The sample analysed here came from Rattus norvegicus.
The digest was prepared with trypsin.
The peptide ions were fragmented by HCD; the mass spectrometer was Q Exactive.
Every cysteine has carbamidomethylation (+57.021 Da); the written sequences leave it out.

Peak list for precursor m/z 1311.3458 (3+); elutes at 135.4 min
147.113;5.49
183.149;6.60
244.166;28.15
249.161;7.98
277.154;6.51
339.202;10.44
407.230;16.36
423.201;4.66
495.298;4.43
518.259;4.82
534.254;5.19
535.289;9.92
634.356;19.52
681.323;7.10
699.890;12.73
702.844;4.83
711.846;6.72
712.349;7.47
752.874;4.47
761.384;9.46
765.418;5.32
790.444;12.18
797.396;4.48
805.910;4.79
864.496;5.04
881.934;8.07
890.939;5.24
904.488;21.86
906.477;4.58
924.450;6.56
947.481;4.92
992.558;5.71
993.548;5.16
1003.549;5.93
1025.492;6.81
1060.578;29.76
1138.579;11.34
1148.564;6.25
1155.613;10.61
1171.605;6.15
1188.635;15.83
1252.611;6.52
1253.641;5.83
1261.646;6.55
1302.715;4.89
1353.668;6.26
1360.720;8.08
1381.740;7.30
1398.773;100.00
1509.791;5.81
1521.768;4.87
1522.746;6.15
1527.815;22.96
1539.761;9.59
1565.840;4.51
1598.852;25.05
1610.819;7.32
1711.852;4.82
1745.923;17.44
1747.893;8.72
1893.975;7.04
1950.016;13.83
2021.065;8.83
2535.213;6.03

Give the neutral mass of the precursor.
3931.016 Da, the result of (m/z minus 1.00728) times 3.

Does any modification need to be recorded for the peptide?
No, nothing to report.

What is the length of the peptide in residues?
The peptide is 36 residues long.

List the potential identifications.
1. YIEQFKDTLNTSVATSIAGFFAEPIQGVNGVVQYPK 99%

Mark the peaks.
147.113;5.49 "y1"
183.149;6.60 "n/a"
244.166;28.15 "y2"
249.161;7.98 "a2"
277.154;6.51 "b2"
339.202;10.44 "int. PIQ"
407.230;16.36 "y3"
423.201;4.66 "int. AGFF"
495.298;4.43 "n/a"
518.259;4.82 "y4-NH3"
534.254;5.19 "b4"
535.289;9.92 "y4"
634.356;19.52 "y5"
681.323;7.10 "b5"
699.890;12.73 "y13(2+)"
702.844;4.83 "n/a"
711.846;6.72 "b12-H2O(2+)"
712.349;7.47 "b12-H2O(2+) iso1"
752.874;4.47 "n/a"
761.384;9.46 "b13-H2O(2+)"
765.418;5.32 "n/a"
790.444;12.18 "y7"
797.396;4.48 "b14-NH3(2+)"
805.910;4.79 "b14(2+)"
864.496;5.04 "n/a"
881.934;8.07 "n/a"
890.939;5.24 "b16-H2O(2+)"
904.488;21.86 "y8"
906.477;4.58 "n/a"
924.450;6.56 "b7"
947.481;4.92 "b17-H2O(2+)"
992.558;5.71 "n/a"
993.548;5.16 "n/a"
1003.549;5.93 "y9"
1025.492;6.81 "b8"
1060.578;29.76 "y10"
1138.579;11.34 "b9"
1148.564;6.25 "n/a"
1155.613;10.61 "n/a"
1171.605;6.15 "y11-NH3"
1188.635;15.83 "y11"
1252.611;6.52 "b10"
1253.641;5.83 "n/a"
1261.646;6.55 "n/a"
1302.715;4.89 "n/a"
1353.668;6.26 "b11"
1360.720;8.08 "n/a"
1381.740;7.30 "y13-NH3"
1398.773;100.00 "y13"
1509.791;5.81 "y14-H2O"
1521.768;4.87 "b13-H2O"
1522.746;6.15 "b13-NH3"
1527.815;22.96 "y14"
1539.761;9.59 "b13"
1565.840;4.51 "n/a"
1598.852;25.05 "y15"
1610.819;7.32 "b14"
1711.852;4.82 "b15"
1745.923;17.44 "y16"
1747.893;8.72 "n/a"
1893.975;7.04 "b17-H2O"
1950.016;13.83 "y18"
2021.065;8.83 "y19"
2535.213;6.03 "n/a"

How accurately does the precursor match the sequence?
m/z calculated: 1311.3421. Resulting error: +2.8 ppm.

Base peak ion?
m/z 1398.773, ion y13, the last 13 residues (PIQGVNGVVQYPK), charge 1+.

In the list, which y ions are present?
y1, y2, y3, y4, y5, y7, y8, y9, y10, y11, y13, y14, y15, y16, y18 and y19.